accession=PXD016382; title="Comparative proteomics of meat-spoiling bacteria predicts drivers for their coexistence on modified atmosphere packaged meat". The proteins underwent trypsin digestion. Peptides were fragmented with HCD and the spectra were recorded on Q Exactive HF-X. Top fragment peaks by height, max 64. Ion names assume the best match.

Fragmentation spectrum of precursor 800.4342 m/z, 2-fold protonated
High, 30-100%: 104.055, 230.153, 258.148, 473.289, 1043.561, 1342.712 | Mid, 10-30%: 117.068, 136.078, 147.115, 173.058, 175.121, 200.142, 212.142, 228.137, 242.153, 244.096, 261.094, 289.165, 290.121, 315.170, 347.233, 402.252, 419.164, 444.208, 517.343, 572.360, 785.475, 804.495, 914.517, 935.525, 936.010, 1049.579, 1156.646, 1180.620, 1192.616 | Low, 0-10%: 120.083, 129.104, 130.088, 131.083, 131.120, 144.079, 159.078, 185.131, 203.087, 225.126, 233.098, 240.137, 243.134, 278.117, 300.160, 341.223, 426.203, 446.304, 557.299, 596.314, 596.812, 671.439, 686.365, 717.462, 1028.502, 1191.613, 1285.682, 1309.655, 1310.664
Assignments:
- 117.068: a(1)
- 175.121: y(1)
- 185.131: internal-AI
- 200.142: internal-IN-CO
- 228.137: internal-IN
- 230.153: a(2)
- 240.137: b(2)-H2O
- 244.096: internal-EN
- 258.148: b(2)
- 289.165: y(2)
- 300.160: internal-LGE
- 315.170: b(3)
- 402.252: y(3)
- 426.203: b(4)-H2O
- 473.289: y(4)
- 557.299: b(5)
- 572.360: y(5)
- 785.475: y(7)
- 914.517: y(8)
- 1028.502: b(9)
- 1043.561: y(9)
- 1156.646: y(10)
- 1285.682: y(11)
- 1342.712: y(12)
Rank 1: [Carbamidomethyl]-SLGELEENVVAINR
Confidence in the match: tentative
Neutral mass: 1598.854 Da